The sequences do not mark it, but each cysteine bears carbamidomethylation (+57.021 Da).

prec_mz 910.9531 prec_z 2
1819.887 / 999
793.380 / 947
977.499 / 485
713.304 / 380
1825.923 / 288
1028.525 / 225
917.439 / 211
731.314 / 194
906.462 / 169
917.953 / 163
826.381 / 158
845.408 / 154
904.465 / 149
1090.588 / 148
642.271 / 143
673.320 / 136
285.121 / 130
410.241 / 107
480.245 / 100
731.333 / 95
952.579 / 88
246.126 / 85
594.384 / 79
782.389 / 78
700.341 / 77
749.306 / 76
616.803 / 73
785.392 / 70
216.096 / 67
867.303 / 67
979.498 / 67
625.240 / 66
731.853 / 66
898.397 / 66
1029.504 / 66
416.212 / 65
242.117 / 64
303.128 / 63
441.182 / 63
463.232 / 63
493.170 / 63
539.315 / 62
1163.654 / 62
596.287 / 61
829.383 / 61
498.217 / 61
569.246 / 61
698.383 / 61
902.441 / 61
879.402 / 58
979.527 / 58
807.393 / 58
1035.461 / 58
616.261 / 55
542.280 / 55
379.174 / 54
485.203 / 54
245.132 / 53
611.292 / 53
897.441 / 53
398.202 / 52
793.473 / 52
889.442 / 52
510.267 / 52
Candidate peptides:
  TNSLDEAIALPTDFSAR: good, 90%
Modified residues: none
Chemical formula: C78H125N21O29
Theoretical neutral mass: 1819.8952 Da
Error: -2.0 ppm
Intensity explained: 41%
Bond coverage: 7 of 16
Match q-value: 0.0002
Neutral mass: 1819.892 Da
Peptide ends: one end was not made by the enzyme
Annotated peaks:
1819.887 / 999 "unknown"
793.380 / 947 "y7"
977.499 / 485 "y9"
713.304 / 380 "b7-H2O"
1825.923 / 288 "unknown"
1028.525 / 225 "b10"
917.439 / 211 "unknown"
731.314 / 194 "b7"
906.462 / 169 "y8"
917.953 / 163 "unknown"
826.381 / 158 "unknown"
845.408 / 154 "unknown"
904.465 / 149 "unknown"
1090.588 / 148 "y10"
642.271 / 143 "b6-H2O"
673.320 / 136 "unknown"
285.121 / 130 "b3-H2O"
410.241 / 107 "unknown"
480.245 / 100 "y9-H2O(2+)"
731.333 / 95 "unknown"
952.579 / 88 "unknown"
246.126 / 85 "unknown"
594.384 / 79 "unknown"
782.389 / 78 "unknown"
700.341 / 77 "unknown"
749.306 / 76 "unknown"
616.803 / 73 "unknown"
785.392 / 70 "unknown"
216.096 / 67 "b2"
867.303 / 67 "unknown"
979.498 / 67 "unknown"
625.240 / 66 "unknown"
731.853 / 66 "unknown"
898.397 / 66 "unknown"
1029.504 / 66 "unknown"
416.212 / 65 "b4"
242.117 / 64 "unknown"
303.128 / 63 "b3"
441.182 / 63 "unknown"
463.232 / 63 "y4-NH3"
493.170 / 63 "unknown"
539.315 / 62 "unknown"
1163.654 / 62 "unknown"
596.287 / 61 "unknown"
829.383 / 61 "unknown"
498.217 / 61 "unknown"
569.246 / 61 "unknown"
698.383 / 61 "unknown"
902.441 / 61 "p-NH3(2+)"
879.402 / 58 "unknown"
979.527 / 58 "unknown"
807.393 / 58 "unknown"
1035.461 / 58 "unknown"
616.261 / 55 "unknown"
542.280 / 55 "unknown"
379.174 / 54 "unknown"
485.203 / 54 "unknown"
245.132 / 53 "unknown"
611.292 / 53 "unknown"
897.441 / 53 "unknown"
398.202 / 52 "b4-H2O"
793.473 / 52 "unknown"
889.442 / 52 "y8-NH3"
510.267 / 52 "unknown"

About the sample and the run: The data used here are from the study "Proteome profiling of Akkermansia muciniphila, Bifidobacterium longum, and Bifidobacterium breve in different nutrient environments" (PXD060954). Organism: Akkermansia muciniphila ATCC BAA-835. Conditions of this sample: strain: ATCC BAA-835; treatment: monoculture; medium: BHI base medium; material: cell pellet; time: 24 h. Protein digestion was performed with trypsin. The mass spectrometer used for acquisition was timsTOF Pro.